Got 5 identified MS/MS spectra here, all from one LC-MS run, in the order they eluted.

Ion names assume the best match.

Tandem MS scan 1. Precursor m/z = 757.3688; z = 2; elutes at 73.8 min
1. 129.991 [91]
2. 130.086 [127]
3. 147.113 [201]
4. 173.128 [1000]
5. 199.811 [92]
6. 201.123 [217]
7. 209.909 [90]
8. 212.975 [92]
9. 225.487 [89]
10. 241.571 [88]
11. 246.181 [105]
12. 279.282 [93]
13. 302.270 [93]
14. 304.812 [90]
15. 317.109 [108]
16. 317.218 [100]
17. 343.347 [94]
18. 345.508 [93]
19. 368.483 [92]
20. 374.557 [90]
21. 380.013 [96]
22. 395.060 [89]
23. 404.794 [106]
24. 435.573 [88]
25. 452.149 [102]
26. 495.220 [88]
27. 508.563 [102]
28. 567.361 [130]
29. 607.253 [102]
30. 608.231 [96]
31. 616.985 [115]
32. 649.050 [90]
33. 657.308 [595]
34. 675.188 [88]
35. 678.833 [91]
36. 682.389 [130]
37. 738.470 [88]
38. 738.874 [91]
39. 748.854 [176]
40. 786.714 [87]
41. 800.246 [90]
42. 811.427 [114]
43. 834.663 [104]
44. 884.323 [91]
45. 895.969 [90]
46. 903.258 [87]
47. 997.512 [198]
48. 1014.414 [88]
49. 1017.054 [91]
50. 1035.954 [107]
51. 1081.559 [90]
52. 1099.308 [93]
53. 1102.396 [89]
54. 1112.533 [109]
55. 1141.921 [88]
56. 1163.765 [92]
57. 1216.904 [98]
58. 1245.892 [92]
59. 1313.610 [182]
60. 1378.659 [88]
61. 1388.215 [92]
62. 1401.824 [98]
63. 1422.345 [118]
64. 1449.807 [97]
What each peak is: 147.113 y1 | 246.181 y2 | 317.218 y3 | 567.361 y5 | 682.389 y6 | 811.427 y7 | 997.512 y8 | 1112.533 y9 | 1313.610 y11 | 657.308 y11++ | 201.123 b2 | 130.086 y1-NH3 | 173.128 a2 | 748.854 precursor-NH3++ | 317.109 internal-SND | 495.220 internal-EDHL
Sequences that fit:
* SISNDWEDHLAVK (confident, 99%)
Modified residues: none | Elemental formula: C66H100N18O23 | Precursor mass error: +1.4 ppm | Backbone bonds with an ion: 9 of 12 | Source protein: Histidine kinase/HSP90-like ATPase domain-containing protein (CHLRE_09g386750v5, A8J1U1) | Order not fixed by the main ion series: S1-I2, S3-N4, H9-L10

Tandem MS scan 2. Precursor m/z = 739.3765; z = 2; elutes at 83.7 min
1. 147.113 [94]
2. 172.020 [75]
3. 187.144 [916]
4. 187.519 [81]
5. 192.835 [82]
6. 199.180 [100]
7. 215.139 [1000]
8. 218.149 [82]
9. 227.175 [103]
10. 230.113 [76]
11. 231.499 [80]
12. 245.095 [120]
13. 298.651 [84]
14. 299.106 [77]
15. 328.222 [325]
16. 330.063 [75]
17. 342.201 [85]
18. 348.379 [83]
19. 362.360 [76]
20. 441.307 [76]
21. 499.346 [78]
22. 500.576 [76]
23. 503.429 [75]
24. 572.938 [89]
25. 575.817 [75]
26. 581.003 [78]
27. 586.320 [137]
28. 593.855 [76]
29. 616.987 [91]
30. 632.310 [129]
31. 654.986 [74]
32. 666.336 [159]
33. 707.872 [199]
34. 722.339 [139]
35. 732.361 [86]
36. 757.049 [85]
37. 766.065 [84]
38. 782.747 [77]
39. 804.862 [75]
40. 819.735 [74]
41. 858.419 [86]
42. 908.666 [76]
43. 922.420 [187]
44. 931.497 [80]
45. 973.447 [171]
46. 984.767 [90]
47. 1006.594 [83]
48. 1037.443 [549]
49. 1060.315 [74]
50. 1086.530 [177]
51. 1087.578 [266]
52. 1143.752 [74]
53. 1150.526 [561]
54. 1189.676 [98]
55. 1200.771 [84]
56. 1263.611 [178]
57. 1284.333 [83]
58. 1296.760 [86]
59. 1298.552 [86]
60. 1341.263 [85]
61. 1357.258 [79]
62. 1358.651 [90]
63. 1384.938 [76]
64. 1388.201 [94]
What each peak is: 147.113 y1 | 218.149 y2 | 722.339 y6 | 922.420 y8 | 1037.443 y9 | 1150.526 y10 | 1263.611 y11 | 632.310 y11++ | 215.139 b2 | 328.222 b3 | 441.307 b4 | 858.419 y8-CH4SO | 973.447 y9-CH4SO | 1086.530 y10-CH4SO | 187.144 a2 | 199.180 internal-LI-CO | 227.175 internal-LI | 342.201 internal-ILD
Sequences that fit:
* TLILDEADEM(+15.99)LAK (confident, 99%)
Modified residues: oxidation on M10 | Elemental formula: C63H108N14O24S | Precursor mass error: +0.2 ppm | Backbone bonds with an ion: 7 of 12 | Source protein: RNA helicase (CHLRE_03g199647v5, A0A2K3DZM1) | Order not fixed by the main ion series: T1-L2, E6-A7, D8-L11

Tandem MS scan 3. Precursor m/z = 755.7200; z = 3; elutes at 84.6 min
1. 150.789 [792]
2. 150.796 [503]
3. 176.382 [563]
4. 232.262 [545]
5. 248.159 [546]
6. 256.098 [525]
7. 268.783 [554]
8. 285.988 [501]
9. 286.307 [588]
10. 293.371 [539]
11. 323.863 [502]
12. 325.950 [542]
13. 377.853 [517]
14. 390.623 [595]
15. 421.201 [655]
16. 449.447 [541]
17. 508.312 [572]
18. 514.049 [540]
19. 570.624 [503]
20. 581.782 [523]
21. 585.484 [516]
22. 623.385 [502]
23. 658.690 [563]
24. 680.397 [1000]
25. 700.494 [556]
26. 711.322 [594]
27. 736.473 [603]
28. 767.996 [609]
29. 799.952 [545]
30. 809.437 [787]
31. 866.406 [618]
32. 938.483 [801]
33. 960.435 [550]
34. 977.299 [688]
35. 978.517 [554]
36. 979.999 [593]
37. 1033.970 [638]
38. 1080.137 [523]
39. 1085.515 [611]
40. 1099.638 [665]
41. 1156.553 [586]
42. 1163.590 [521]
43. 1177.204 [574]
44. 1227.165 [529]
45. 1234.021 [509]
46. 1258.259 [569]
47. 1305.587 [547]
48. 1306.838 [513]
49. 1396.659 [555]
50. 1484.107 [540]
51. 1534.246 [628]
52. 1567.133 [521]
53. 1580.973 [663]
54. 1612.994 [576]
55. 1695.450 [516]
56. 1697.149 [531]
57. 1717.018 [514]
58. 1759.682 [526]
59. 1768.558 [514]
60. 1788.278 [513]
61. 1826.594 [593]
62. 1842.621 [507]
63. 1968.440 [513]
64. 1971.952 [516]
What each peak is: 248.159 y2 | 508.312 y4 | 680.397 y6 | 809.437 y7 | 938.483 y8 | 1085.515 y9 | 1156.553 y10 | 623.385 b6 | 736.473 b7 | 1163.590 b13-NH3
Sequences that fit:
* NKPIAVIGGGDSAM(+15.99)EEATFLTK (probable, 90%)
Modified residues: oxidation on M14 | Elemental formula: C98H161N25O34S | Precursor mass error: +1.0 ppm | Backbone bonds with an ion: 9 of 21 | Source protein: Thioredoxin reductase (CHLRE_07g355600v5, A0A2K3DLM9) | Order not fixed by the main ion series: N1-V6, G8-S12, A17-T18, F19-L20, T21-K22

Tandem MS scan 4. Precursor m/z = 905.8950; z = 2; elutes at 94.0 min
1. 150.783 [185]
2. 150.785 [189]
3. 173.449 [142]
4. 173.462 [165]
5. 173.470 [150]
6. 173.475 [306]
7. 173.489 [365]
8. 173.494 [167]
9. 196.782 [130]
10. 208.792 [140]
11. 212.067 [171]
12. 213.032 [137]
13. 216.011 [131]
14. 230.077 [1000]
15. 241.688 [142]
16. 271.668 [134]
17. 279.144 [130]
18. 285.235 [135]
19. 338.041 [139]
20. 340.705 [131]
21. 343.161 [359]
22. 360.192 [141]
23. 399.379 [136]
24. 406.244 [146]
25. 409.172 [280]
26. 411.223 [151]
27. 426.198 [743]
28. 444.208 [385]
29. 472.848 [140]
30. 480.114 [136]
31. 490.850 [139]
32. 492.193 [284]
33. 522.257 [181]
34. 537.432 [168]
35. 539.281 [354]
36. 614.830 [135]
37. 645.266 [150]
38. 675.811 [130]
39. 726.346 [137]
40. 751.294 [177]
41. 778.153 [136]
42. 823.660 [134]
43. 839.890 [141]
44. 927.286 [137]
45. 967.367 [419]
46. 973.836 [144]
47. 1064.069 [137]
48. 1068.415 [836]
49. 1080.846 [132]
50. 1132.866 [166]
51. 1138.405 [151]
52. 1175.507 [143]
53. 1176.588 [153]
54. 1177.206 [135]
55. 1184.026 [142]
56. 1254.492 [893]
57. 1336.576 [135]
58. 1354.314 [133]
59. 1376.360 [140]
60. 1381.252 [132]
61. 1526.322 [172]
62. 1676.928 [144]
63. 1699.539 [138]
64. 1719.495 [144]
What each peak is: 492.193 y4 | 751.294 y6 | 967.367 y8 | 1068.415 y9 | 1254.492 y10 | 230.077 b2 | 343.161 b3 | 444.208 b4 | 212.067 b2-H2O | 426.198 b4-H2O | 539.281 b5-H2O | 726.346 b6-NH3
Sequences that fit:
* DNLTLWTSEMQDDDK (confident, 99%)
Modified residues: none | Elemental formula: C75H115N19O31S | Precursor mass error: +1.5 ppm | Backbone bonds with an ion: 8 of 14 | Source protein: 14-3-3-like protein (erb14, Q7X7A7) | Order not fixed by the main ion series: D1-N2, S8-E9, M10-Q11, D12-K15

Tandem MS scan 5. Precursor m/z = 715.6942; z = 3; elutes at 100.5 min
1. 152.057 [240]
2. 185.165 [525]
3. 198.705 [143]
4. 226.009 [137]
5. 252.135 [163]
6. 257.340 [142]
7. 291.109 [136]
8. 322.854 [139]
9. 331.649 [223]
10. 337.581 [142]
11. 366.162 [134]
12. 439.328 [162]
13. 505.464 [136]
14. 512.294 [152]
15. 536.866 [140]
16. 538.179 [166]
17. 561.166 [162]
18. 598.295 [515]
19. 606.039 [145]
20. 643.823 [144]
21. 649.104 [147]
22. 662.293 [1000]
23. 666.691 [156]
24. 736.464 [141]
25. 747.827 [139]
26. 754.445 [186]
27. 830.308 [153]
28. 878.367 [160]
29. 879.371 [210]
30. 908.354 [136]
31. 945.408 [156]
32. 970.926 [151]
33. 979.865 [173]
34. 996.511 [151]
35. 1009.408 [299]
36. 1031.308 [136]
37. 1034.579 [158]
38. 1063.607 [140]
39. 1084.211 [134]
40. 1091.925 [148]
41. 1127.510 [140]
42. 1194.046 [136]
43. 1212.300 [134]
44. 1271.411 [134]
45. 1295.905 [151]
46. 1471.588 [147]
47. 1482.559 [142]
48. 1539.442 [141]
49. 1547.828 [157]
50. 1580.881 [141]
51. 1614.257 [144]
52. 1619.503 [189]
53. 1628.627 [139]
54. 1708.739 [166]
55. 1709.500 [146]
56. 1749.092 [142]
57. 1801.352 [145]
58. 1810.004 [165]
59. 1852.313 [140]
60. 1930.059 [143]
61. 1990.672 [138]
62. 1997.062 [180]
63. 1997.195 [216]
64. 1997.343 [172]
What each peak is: 662.293 y6 | 331.649 y6++ | 878.367 y8 | 1009.408 y9 | 439.328 b4 | 754.445 b7 | 598.295 y6-CH4SO | 945.408 y9-CH4SO | 185.165 a2
Sequences that fit:
* VILLNSNPATIMTDPGM(+15.99)ADR (probable, 90%)
Modified residues: oxidation on M17 | Elemental formula: C90H153N25O31S2 | Precursor mass error: +0.1 ppm | Backbone bonds with an ion: 5 of 19 | Source protein: Carbamoyl phosphate synthase arginine-specific large chain, chloroplastic (CHLRE_08g358580v5, A0A2K3DGA4) | Order not fixed by the main ion series: V1-L4, N5-N7, P8-I11, T13-D14, P15-R20

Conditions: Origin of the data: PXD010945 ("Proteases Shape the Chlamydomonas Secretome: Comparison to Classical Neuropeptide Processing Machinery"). Source species: Chlamydomonas reinhardtii. Recorded for this sample: material: soluble secretome of mating gametes; extract: SDS-PAGE gel slice, tryptic digest. enzyme=trypsin. The peptides were measured on Orbitrap Fusion.